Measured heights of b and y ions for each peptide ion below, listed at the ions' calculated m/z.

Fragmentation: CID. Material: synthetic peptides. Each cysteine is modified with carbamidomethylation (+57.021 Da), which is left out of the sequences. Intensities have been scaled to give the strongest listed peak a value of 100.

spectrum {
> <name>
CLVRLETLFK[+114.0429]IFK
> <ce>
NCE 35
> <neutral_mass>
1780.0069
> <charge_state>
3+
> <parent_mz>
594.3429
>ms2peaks
265.149 = 4 <b4 2+>
274.122 = 15 <b2>
294.181 = 28 <y2>
321.691 = 3 <b5 2+>
325.205 = 3 <y4 2+>
373.190 = 10 <b3>
386.213 = 23 <b6 2+>
398.739 = 41 <y5 2+>
407.265 = 28 <y3>
436.737 = 41 <b7 2+>
455.281 = 23 <y6 2+>
493.279 = 15 <b8 2+>
505.805 = 16 <y7 2+>
529.292 = 19 <b4>
566.813 = 25 <b9 2+>
570.327 = 11 <y8 2+>
626.869 = 2 <y9 2+>
642.376 = 9 <b5>
649.403 = 58 <y4>
687.882 = 13 <b10 2+>
704.919 = 18 <y10 2+>
744.424 = 13 <b11 2+>
754.453 = 100 <y11 2+>
771.418 = 33 <b6>
796.472 = 98 <y5>
810.995 = 12 <y12 2+>
817.958 = 20 <b12 2+>
872.466 = 36 <b7>
909.556 = 20 <y6>
985.550 = 40 <b8>
1010.603 = 16 <y7>
1132.618 = 26 <b9>
1139.646 = 2 <y8>
}

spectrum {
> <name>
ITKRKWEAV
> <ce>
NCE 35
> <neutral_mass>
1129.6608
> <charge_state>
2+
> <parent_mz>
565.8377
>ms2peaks
215.139 = 2 <b2>
407.258 = 4 <b6 2+>
458.772 = 10 <y7 2+>
471.780 = 55 <b7 2+>
499.335 = 5 <b4>
504.245 = 2 <y4>
507.298 = 100 <b8 2+>
509.296 = 22 <y8 2+>
627.430 = 13 <b5>
632.340 = 4 <y5>
788.441 = 5 <y6>
813.509 = 9 <b6>
916.536 = 5 <y7>
942.552 = 4 <b7>
}

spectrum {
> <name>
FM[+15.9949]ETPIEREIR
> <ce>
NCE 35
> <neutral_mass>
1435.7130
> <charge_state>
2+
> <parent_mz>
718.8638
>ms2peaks
288.203 = 89 <y2>
295.111 = 5 <b2>
408.240 = 3 <y6 2+>
417.246 = 5 <y3>
424.154 = 5 <b3>
456.767 = 11 <y7 2+>
507.291 = 100 <y8 2+>
510.745 = 2 <b8 2+>
525.201 = 6 <b4>
571.812 = 12 <y9 2+>
573.347 = 35 <y4>
575.266 = 4 <b9 2+>
622.254 = 4 <b5>
631.808 = 5 <b10 2+>
645.330 = 11 <y10 2+>
702.389 = 21 <y5>
735.338 = 2 <b6>
815.473 = 2 <y6>
864.381 = 9 <b7>
912.526 = 5 <y7>
1013.574 = 5 <y8>
1020.482 = 5 <b8>
1142.616 = 1 <y9>
1149.525 = 79 <b9>
1262.609 = 17 <b10>
1289.652 = 3 <y10>
}

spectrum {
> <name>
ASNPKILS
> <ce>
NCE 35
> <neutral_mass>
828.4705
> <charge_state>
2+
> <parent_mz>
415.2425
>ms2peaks
159.076 = 8 <b2>
219.134 = 7 <y2>
273.119 = 11 <b3>
332.218 = 1 <y3>
336.208 = 47 <y6 2+>
362.721 = 34 <b7 2+>
370.172 = 2 <b4>
379.724 = 4 <y7 2+>
498.267 = 1 <b5>
557.366 = 50 <y5>
611.351 = 21 <b6>
671.409 = 27 <y6>
724.435 = 100 <b7>
}